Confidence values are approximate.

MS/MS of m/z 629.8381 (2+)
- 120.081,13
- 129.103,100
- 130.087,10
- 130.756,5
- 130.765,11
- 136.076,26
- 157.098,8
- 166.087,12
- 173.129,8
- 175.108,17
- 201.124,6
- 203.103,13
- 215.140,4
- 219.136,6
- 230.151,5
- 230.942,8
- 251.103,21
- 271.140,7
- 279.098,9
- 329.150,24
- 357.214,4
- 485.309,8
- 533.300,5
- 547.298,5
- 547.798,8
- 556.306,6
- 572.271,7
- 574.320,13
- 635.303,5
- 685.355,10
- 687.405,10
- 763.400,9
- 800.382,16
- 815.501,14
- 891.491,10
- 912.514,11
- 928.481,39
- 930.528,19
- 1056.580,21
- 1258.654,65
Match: TTKKDLKDYF - high
Chemical formula: C58H91N13O18 | Calculated monoisotopic mass: 1257.6605 Da | Matched intensity: 54% | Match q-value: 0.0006 | Organism: Homo sapiens | Precursor neutral mass: 1257.662 Da | Residues the ladder does not order: none
Fragment assignments:
120.081	immonium F
136.076	immonium Y
166.087	y1
175.108	a2
203.103	b2
230.151	int. TK
251.103	int. DY-CO
279.098	int. DY
329.150	y2
357.214	int. KDL
485.309	int. KKDL
547.298	b9²⁺
556.306	b5-H2O
572.271	y4
574.320	b5
685.355	y5
687.405	b6
800.382	y6
815.501	b7
912.514	b8-H2O
928.481	y7
930.528	b8
1056.580	y8

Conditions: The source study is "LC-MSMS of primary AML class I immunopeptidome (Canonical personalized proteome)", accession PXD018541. Origin (species): Homo sapiens. Sample conditions: material: leukemic blasts; clinical group: acute myeloid leukemia; extract: MHC class I peptides. A protease was not used on the sample before the peptides were measured. Instrument used: Q Exactive HF.